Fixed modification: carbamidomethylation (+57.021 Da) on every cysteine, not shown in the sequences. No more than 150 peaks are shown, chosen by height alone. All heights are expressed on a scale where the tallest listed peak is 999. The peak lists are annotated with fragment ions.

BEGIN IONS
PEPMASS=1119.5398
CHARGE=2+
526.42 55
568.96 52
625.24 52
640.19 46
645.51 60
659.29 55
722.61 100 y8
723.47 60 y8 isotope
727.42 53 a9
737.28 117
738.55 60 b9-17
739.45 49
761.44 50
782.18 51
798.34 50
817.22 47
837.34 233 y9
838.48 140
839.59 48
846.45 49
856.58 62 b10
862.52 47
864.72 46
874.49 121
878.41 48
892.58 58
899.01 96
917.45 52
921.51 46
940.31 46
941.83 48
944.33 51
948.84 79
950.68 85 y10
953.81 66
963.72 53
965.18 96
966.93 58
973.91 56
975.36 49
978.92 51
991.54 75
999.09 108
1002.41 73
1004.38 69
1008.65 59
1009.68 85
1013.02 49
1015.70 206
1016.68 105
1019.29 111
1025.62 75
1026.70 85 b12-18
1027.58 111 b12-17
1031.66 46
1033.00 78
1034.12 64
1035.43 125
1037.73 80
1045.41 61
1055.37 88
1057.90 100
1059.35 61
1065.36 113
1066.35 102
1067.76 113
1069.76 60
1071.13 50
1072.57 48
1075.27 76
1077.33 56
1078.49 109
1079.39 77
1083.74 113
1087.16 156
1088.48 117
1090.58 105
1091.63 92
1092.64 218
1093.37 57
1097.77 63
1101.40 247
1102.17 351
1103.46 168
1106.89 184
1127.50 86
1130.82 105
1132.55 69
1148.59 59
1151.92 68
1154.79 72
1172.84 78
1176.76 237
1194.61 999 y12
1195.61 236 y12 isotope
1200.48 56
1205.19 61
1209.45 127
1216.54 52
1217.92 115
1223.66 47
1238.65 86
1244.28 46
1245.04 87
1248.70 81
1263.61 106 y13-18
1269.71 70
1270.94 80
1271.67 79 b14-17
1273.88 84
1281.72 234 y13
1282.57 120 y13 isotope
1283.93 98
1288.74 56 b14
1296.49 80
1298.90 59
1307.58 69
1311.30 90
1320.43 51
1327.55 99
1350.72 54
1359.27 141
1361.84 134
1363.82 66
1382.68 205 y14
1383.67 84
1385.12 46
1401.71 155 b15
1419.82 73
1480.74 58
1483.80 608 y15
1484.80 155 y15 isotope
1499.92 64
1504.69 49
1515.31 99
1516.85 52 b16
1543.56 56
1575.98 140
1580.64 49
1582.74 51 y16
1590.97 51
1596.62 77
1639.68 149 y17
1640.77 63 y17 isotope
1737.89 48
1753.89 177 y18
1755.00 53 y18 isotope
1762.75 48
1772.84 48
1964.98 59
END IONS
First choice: GLSGGLNGVTTSPM[Oxidation]IDGGAFDGAK, 99%
Formula: C94H152N26O35S
Theoretical neutral mass: 2237.0634 Da
Precursor error: +0.7 ppm
Share of listed intensity explained: 30%
Backbone bonds with an ion: 10 of 23
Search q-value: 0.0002

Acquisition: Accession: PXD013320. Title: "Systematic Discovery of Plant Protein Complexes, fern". Sample species: Ceratopteris richardii. Conditions of this sample: run type: fraction series; material: frond extract; extract: native extract, size exclusion chromatography. Digest: trypsin. These spectra were measured on Orbitrap Fusion. Low-resolution MS/MS; allow 0.5 m/z on fragment masses.